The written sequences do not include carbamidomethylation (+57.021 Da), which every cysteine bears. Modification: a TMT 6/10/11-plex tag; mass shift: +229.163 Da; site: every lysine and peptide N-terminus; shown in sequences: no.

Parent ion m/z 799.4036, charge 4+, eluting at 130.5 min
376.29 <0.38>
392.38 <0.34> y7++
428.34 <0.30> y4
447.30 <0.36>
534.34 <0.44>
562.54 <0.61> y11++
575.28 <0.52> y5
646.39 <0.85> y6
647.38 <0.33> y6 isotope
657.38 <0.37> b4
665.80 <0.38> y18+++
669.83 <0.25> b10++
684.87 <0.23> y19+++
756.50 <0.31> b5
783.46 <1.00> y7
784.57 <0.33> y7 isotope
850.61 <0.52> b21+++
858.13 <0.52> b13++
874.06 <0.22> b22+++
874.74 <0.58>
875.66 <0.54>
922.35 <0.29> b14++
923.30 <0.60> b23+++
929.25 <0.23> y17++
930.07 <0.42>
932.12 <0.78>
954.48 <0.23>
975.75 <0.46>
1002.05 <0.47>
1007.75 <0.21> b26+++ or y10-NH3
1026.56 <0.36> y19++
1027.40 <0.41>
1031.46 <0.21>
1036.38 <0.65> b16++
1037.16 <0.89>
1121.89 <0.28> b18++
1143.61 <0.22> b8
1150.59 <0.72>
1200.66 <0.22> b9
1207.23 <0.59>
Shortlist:
#1 DQAIVCNIGHFDN(deam)EIDVAGLHAFPGVR	0.65
#2 DQAIVCN(deam)IGHFDNEIDVAGLHAFPGVR	0.25
Source protein: Adenosylhomocysteinase (PAPYR_7721, A0ABQ8UEP3) | Protein positions: 326-352 | Taxon: Paratrimastix pyriformis | Precursor neutral mass: 3193.585 Da

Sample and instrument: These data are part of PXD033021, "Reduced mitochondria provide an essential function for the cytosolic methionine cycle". The material is from Paratrimastix pyriformis. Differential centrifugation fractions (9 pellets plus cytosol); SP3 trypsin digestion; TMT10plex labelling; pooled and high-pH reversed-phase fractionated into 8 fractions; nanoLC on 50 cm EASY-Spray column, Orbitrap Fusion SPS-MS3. Recorded for this sample: material: cells; tmt channels: differential centrifugation subcellular fractions (LOPIT). Digestion of the proteins employed trypsin. Recorded with CID fragmentation (instrument: Orbitrap Fusion). MS2 resolution: low (0.5 m/z tolerance).